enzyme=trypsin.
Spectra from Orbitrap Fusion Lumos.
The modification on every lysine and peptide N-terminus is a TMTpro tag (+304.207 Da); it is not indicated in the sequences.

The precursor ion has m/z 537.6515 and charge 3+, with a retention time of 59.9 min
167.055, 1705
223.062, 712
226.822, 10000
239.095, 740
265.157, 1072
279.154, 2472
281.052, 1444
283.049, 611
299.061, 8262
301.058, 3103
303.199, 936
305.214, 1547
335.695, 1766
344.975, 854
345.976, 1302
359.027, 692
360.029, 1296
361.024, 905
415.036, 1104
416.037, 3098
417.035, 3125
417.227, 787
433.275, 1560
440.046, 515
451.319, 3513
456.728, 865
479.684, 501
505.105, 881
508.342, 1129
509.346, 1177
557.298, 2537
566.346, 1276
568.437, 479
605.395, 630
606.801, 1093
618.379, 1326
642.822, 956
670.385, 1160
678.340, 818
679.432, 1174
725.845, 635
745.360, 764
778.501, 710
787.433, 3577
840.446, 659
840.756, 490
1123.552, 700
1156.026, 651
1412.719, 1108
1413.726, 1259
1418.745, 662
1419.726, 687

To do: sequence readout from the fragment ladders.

The neutral mass of the precursor (m/z 537.6515, 3+) is 1609.933 Da.

y-ion series, C-terminus onward, starting at 19.018 (water plus a proton):
y1 451.319: +432.301 = K(+304.21)
y2 566.346: +115.027 = D
y3 679.432: +113.086 = L/I
y4 778.501: +99.069 = V
The last y ion falls 832.44 short of MH+, which corresponds to a gap, left open

With a proton (1.007) as the starting point, the b ladder from the N-terminus reads:
b2 557.298: +556.291 = perhaps D + H, after taking off the terminal +304.21 (order unknown)
b3 670.385: +113.087 = L/I

Between the cleavages of b 670.385 and y 778.501, by the precursor mass: 163.06 = Y

These steps get as far as (556.291 Da)LYVLDK, leaving the gaps open. L = Leu or Ile.

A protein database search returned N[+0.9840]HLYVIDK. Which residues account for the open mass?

556.291: [+304.2071]-N[+0.9840]H, 556.293 by calculation
Whole peptide: calculated 1609.932 Da, measured 1609.933.

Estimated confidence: secure
Annotated peaks: 451.319 = y1, 557.298 = b2, 279.154 = b2++, 335.695 = b3++, 305.214 = whole tag, 566.346 = y2, 679.432 = y3, 670.385 = b3, 417.227 = b4++, 778.501 = y4